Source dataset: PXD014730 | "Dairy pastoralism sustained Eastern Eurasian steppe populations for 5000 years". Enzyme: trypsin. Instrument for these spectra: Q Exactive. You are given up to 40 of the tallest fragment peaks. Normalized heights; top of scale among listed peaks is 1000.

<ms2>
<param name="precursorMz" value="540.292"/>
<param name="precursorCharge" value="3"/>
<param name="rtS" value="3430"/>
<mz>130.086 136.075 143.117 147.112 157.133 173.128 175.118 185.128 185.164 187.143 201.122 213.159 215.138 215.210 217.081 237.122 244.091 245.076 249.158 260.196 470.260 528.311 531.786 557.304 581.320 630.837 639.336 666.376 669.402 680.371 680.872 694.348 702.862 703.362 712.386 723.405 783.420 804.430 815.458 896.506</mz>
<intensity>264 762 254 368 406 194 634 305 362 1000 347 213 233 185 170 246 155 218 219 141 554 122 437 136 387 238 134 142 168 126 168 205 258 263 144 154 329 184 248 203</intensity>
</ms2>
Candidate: TIQDVPLSFASERR
Confidence in the match: very likely
Modified residues: none | Theoretical neutral mass: 1617.8475 Da | Bond coverage: 4 of 13 | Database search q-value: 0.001 | Order not shown by the fragments: T1-I2, Q3-D4, P6-R13
Annotated peaks:
y1 175.118
a2 187.143
b2 215.138
y9^2 531.786
y10^2 581.320
y12-NH3^2 694.348
y12^2 702.862
y12^2 M+1 703.362